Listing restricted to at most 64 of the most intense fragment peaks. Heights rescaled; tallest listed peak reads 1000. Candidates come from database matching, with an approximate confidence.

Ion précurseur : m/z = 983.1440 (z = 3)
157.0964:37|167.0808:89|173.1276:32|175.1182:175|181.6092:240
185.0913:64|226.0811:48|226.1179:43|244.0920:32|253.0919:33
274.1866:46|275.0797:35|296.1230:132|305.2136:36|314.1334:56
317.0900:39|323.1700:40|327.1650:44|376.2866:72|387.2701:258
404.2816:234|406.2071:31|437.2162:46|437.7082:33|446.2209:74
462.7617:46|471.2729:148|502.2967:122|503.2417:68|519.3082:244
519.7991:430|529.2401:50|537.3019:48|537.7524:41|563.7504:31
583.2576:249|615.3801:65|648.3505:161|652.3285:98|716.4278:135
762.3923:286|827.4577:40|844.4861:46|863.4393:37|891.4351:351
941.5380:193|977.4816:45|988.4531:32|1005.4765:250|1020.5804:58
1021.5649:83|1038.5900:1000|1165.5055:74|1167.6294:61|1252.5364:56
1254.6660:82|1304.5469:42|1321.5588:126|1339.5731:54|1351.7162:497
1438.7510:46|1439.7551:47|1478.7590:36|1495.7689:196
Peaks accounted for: 175.1182 is y(1)+ | 274.1866 is y(2)+ | 387.2701 is y(3)+ | 502.2967 is y(4)+ | 615.3801 is y(5)+ | 716.4278 is y(6)+ | 844.4861 is y(7)+ | 941.5380 is y(8)+ | 471.2729 is y(8)++ | 1038.5900 is y(9)+ | 519.7991 is y(9)++ | 1167.6294 is y(10)+ | 1254.6660 is y(11)+ | 1351.7162 is y(12)+ | 1438.7510 is y(13)+ | 1495.7689 is y(14)+ | 404.2816 is b(1)+ | 519.3082 is b(2)+ | 648.3505 is b(3)+ | 762.3923 is b(4)+ | 891.4351 is b(5)+ | 1005.4765 is b(6)+ | 1165.5055 is b(7)+ | 1252.5364 is b(8)+ | 1339.5731 is b(9)+ | 827.4577 is y(7)-NH3+ | 462.7617 is y(8)-NH3++ | 1020.5804 is y(9)-H2O+ | 1021.5649 is y(9)-NH3+ | 988.4531 is b(6)-NH3+ | 1321.5588 is b(9)-H2O+ | 376.2866 is a(1)+ | 863.4393 is a(5)+ | 977.4816 is a(6)+ | 157.0964 is internal-SP-CO | 167.0808 is internal-SP-H2O | 185.0913 is internal-SP | 226.0811 is internal-EN-H2O | 226.1179 is internal-PQ | 244.0920 is internal-EN | 275.0797 is internal-NC(cam) | 296.1230 is internal-PSE-H2O | 314.1334 is internal-PSE | 323.1700 is internal-PPQ | 327.1650 is internal-PQT | 537.3019 is internal-PPQTL | 652.3285 is internal-PPQTLD | 305.2136 is intact tag | 1439.7551 is y(13)+ 13C
Rank 1: (tmtpro)-VDENENC(cam)SSLGSPSEPPQTLDLVR
Confidence in the match: 99%
Modified residues: a TMTpro tag on the N-terminus and carbamidomethylation on C7
Chemical formula: C116[13C]7H200N32[15N]2O47S
Explained intensity: 86%
Backbone bonds with an ion: 23 of 23
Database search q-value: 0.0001
Protein's organism: Homo sapiens
Observed mass: 2946.410 Da

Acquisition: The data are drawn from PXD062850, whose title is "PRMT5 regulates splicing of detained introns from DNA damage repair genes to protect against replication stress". Organism(s): Homo sapiens. Experimental condition: material: Merkel cell carcinoma cells. Proteins were digested with trypsin. Acquired on Orbitrap Eclipse with HCD.